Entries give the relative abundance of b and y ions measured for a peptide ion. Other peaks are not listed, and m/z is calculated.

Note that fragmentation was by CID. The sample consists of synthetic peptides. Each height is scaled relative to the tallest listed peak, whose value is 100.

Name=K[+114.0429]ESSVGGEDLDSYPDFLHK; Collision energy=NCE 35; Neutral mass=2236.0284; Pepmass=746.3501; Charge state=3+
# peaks
230.114 = 1 <b3²⁺>
272.666 = 2 <y4²⁺>
284.172 = 6 <y2>
323.164 = 1 <b5²⁺>
330.179 = 4 <y5²⁺>
351.674 = 1 <b6²⁺>
372.188 = 14 <b2>
378.706 = 19 <y6²⁺>
380.185 = 1 <b7²⁺>
397.256 = 4 <y3>
459.220 = 7 <b3>
460.237 = 10 <y7²⁺>
502.220 = 10 <b9²⁺>
503.753 = 16 <y8²⁺>
544.324 = 23 <y4>
546.252 = 6 <b4>
558.762 = 7 <b10²⁺>
561.267 = 7 <y9²⁺>
616.276 = 19 <b11²⁺>
617.809 = 14 <y10²⁺>
645.320 = 24 <b5>
659.351 = 31 <y5>
675.322 = 14 <y11²⁺>
702.342 = 28 <b6>
756.404 = 100 <y6>
759.363 = 8 <b7>
768.354 = 22 <y13²⁺>
789.850 = 4 <b14²⁺>
796.865 = 17 <y14²⁺>
846.399 = 11 <y15²⁺>
847.363 = 7 <b15²⁺>
888.406 = 14 <b8>
889.915 = 12 <y16²⁺>
919.467 = 25 <y7>
920.897 = 11 <b16²⁺>
933.431 = 36 <y17²⁺>
977.439 = 7 <b17²⁺>
997.953 = 8 <y18²⁺>
1003.433 = 23 <b9>
1006.499 = 31 <y8>
1045.969 = 11 <b18²⁺>
1116.517 = 7 <b10>
1121.526 = 23 <y9>
1231.544 = 9 <b11>
1234.610 = 4 <y10>
1318.576 = 6 <b12>
1349.637 = 2 <y11>
1481.639 = 6 <b13>
$$$$

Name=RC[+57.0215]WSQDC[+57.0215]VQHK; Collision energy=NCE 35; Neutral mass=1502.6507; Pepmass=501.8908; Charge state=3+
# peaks
147.113 = 7 <y1>
159.073 = 2 <b2²⁺>
252.113 = 3 <b3²⁺>
256.153 = 3 <y4²⁺>
284.172 = 28 <y2>
295.629 = 7 <b4²⁺>
317.139 = 31 <b2>
336.168 = 84 <y5²⁺>
359.658 = 2 <b5²⁺>
393.682 = 29 <y6²⁺>
412.230 = 31 <y3>
417.172 = 21 <b6²⁺>
457.711 = 10 <y7²⁺>
497.187 = 3 <b7²⁺>
511.299 = 45 <y4>
546.721 = 5 <b8²⁺>
590.250 = 72 <b4>
594.267 = 5 <y9²⁺>
610.750 = 7 <b9²⁺>
671.329 = 83 <y5>
674.282 = 7 <y10²⁺>
679.280 = 69 <b10²⁺>
718.309 = 45 <b5>
786.356 = 100 <y6>
833.336 = 62 <b6>
914.415 = 7 <y7>
993.367 = 12 <b7>
1001.447 = 2 <y8>
1092.435 = 3 <b8>
1220.494 = 9 <b9>
$$$$

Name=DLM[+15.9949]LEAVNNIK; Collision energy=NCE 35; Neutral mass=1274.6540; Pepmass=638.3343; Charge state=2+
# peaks
229.118 = 12 <b2>
260.197 = 18 <y2>
294.179 = 9 <y5²⁺>
329.698 = 9 <y6²⁺>
374.240 = 18 <y3>
376.154 = 33 <b3>
394.219 = 15 <y7²⁺>
450.761 = 12 <y8²⁺>
488.283 = 82 <y4>
489.238 = 48 <b4>
524.279 = 100 <y9²⁺>
580.821 = 73 <y10²⁺>
587.351 = 82 <y5>
618.280 = 85 <b5>
658.388 = 73 <y6>
689.317 = 58 <b6>
787.431 = 73 <y7>
788.386 = 94 <b7>
900.515 = 55 <y8>
902.429 = 21 <b8>
1016.472 = 21 <b9>
1047.550 = 15 <y9>
1129.556 = 48 <b10>
$$$$

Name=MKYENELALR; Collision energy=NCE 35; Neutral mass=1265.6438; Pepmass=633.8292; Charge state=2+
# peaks
288.203 = 4 <y2>
359.240 = 21 <y3>
472.324 = 12 <y4>
490.231 = 2 <b8²⁺>
504.261 = 1 <y8²⁺>
546.773 = 5 <b9²⁺>
552.249 = 3 <b4>
568.309 = 2 <y9²⁺>
601.367 = 100 <y5>
666.292 = 32 <b5>
795.334 = 8 <b6>
908.418 = 13 <b7>
1007.516 = 1 <y8>
1092.539 = 19 <b9>
$$$$

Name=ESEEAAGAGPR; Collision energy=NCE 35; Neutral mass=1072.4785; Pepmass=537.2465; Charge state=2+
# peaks
175.119 = 1 <y1>
217.082 = 2 <b2>
272.172 = 7 <y2>
329.193 = 48 <y3>
346.124 = 1 <b3>
400.230 = 8 <y4>
429.209 = 3 <y9²⁺>
457.252 = 62 <y5>
472.725 = 3 <y10²⁺>
475.167 = 3 <b4>
528.289 = 100 <y6>
546.204 = 3 <b5>
599.326 = 40 <y7>
617.241 = 6 <b6>
674.263 = 2 <b7>
728.369 = 13 <y8>
745.300 = 8 <b8>
802.321 = 3 <b9>
857.411 = 4 <y9>
$$$$

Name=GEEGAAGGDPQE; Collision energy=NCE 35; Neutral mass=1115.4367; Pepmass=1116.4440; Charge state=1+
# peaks
373.135 = 24 <b4>
444.173 = 4 <b5>
488.199 = 5 <y4>
515.210 = 8 <b6>
545.220 = 3 <y5>
572.231 = 4 <b7>
602.242 = 15 <y6>
629.253 = 3 <b8>
673.279 = 23 <y7>
744.316 = 100 <y8>
801.337 = 12 <y9>
841.332 = 2 <b10>
930.380 = 13 <y10>
969.391 = 46 <b11>
$$$$

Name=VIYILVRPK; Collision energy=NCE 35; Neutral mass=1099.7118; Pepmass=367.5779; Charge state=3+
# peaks
213.160 = 9 <b2>
444.787 = 100 <y7²⁺>
501.329 = 13 <y8²⁺>
612.419 = 2 <y5>
$$$$